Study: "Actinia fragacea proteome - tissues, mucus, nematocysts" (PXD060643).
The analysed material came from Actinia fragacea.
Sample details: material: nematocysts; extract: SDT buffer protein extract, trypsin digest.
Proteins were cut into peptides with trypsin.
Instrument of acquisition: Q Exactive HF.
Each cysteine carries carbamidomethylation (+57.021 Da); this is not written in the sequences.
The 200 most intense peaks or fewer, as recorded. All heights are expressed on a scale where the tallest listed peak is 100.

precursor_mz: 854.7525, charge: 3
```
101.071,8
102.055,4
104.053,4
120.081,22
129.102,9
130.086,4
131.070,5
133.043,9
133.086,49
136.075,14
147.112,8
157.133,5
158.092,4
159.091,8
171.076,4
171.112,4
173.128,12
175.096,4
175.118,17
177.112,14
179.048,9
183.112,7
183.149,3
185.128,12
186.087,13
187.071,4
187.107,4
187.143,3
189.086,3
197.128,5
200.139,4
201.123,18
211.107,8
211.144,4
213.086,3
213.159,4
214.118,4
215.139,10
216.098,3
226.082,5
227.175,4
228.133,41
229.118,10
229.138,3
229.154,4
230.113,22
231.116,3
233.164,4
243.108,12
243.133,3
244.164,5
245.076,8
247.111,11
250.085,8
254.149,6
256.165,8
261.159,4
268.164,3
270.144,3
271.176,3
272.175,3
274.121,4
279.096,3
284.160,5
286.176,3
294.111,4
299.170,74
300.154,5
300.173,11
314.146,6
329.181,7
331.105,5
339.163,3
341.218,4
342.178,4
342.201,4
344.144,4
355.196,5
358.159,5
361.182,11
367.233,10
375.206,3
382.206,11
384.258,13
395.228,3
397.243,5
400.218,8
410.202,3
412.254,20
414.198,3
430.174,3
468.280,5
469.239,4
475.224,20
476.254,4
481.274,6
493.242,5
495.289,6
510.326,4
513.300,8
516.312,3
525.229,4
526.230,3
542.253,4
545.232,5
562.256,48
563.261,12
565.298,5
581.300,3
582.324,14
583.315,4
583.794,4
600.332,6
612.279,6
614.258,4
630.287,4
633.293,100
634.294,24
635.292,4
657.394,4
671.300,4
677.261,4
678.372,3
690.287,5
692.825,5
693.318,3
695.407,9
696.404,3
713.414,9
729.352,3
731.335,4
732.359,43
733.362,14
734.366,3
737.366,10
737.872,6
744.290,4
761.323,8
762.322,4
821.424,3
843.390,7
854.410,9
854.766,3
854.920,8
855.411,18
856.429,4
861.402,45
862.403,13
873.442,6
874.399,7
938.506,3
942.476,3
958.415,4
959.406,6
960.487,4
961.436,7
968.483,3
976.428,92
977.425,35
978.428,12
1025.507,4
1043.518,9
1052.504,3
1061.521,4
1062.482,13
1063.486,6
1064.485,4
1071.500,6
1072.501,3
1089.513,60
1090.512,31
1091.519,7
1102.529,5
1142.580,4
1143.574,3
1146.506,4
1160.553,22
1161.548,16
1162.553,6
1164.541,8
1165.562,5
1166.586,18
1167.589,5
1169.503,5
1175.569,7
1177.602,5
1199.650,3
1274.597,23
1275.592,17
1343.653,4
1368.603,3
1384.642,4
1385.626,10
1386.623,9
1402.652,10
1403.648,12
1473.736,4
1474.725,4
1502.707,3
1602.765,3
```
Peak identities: y1 +R (175.118) | y3 +GE (361.182) | y4 +N (475.224) | y5 +S (562.256) | y6 +A (633.293) | y7 +V (732.359) | y8 +E (861.402) | y9 +D (976.428) | y10 +L (1089.513) | y11 +A (1160.553) | y12 +N (1274.597) | y13 +Q (1402.652) | y15 +TV (1602.765) | b2 +LN (228.133) | b3 +A (299.170) | b4 +I (412.254) | b5 +T (513.300) | b6 +S (600.332) | b7 +I (713.414) | b8 +C (873.442) | b9 +S (960.487) | b10 +T (1061.521) | b14 (1473.736) | y1-NH3 (158.092) | y5-NH3 (545.232) | y8-H2O (843.390) | y9-H2O (958.415) | y9-NH3 (959.406) | y10-H2O (1071.500) | y13-H2O (1384.642) | y13-NH3 (1385.626) | y13-H2O 2+ (692.825) | y13-NH3 2+ (693.318) | b2-NH3 (211.107) | b4-NH3 (395.228) | b5-H2O (495.289) | b6-H2O (582.324) | b7-H2O (695.407) | b9-H2O (942.476) | b10-H2O (1043.518) | b11-H2O (1142.580) | a2 (200.139) | a3 (271.176) | a4 (384.258) | internal-AI-CO (157.133) | internal-TS-H2O (171.076) | internal-VA (171.112) | internal-SI-CO (173.128) | internal-SI-H2O (183.112) | internal-AI (185.128) | internal-NA (186.087) | internal-GE (187.071) | internal-IT-CO (187.143) | internal-TS (189.086) | internal-IT-H2O (197.128) | internal-SI (201.123) | internal-IT (215.139) | internal-LD (229.118) | internal-QN (243.108) | internal-DE (245.076) | internal-AIT-H2O (268.164) | internal-IC (274.121) | internal-AIT (286.176) | internal-ALD (300.154) | internal-QNA (314.146) | internal-TVQ (329.181) | internal-VQN (342.178) | internal-DEV (344.144) | internal-LDE (358.159) | internal-NAIT (400.218) | internal-NALD (414.198) | imm(Q) (101.071) | imm(E) (102.055) | imm(C(cam)) (133.043) | b2 iso1 (229.138) | b3 iso1 (300.173) | y5 iso1 (563.261) | y6 iso1 (634.294) | y6 iso2 (635.292) | b7-H2O iso1 (696.404) | y7 iso1 (733.362) | y7 iso2 (734.366) | y8 iso1 (862.403) | y9 iso1 (977.425) | y9 iso2 (978.428) | y10-H2O iso1 (1072.501) | y10 iso1 (1090.512) | y10 iso2 (1091.519) | b11-H2O iso1 (1143.574) | y11 iso1 (1161.548) | y11 iso2 (1162.553) | y12 iso1 (1275.592) | y13-NH3 iso1 (1386.623) | y13 iso1 (1403.648)
Ranking:
* LNAITSICSTVQNALDEVASNGER (confidence 99%)
Modifications: only the fixed ones
Molecular formula: C104H176N32O41S
Monoisotopic mass: 2561.2391 Da
Mass error: -1.4 ppm
Share of listed intensity explained: 66%
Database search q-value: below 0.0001